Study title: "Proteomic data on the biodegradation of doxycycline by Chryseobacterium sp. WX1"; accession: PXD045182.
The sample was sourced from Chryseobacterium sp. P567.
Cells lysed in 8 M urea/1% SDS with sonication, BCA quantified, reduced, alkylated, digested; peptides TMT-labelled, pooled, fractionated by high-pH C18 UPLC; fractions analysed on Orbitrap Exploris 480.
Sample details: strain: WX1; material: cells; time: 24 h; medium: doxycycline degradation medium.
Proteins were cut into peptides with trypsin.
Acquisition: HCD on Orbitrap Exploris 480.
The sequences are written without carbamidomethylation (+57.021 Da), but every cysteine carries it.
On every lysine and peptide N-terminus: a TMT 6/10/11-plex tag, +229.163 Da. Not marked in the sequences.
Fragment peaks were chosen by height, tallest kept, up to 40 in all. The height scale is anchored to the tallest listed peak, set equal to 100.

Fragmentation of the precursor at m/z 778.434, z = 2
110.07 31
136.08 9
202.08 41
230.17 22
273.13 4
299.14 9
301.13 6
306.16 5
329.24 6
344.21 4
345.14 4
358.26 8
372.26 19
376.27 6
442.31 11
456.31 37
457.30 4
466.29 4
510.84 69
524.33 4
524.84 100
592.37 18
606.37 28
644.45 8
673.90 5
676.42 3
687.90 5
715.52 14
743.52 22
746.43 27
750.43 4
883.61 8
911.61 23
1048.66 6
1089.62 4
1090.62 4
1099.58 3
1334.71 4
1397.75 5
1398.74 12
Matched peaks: 110.07 immonium H | 136.08 immonium Y | 230.17 whole tag | 273.13 internal HY-CO | 301.13 internal HY | 306.16 internal PAH | 345.14 y2 | 456.31 b5^2+ | 524.84 b6^2+ | 606.37 b7^2+ | 644.45 b2 | 687.90 b8^2+ | 715.52 a3 | 743.52 b3 | 883.61 a5 | 911.61 b5 | 1048.66 b6
Ranking:
* KGVPAHYYY 0.95
Modifications: only the fixed ones
Monoisotopic mass: 1554.8600 Da
Explained intensity: 55%
Backbone bonds with an ion: 6 of 8
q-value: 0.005
Stretches of unproven order: K1-G2, P4-A5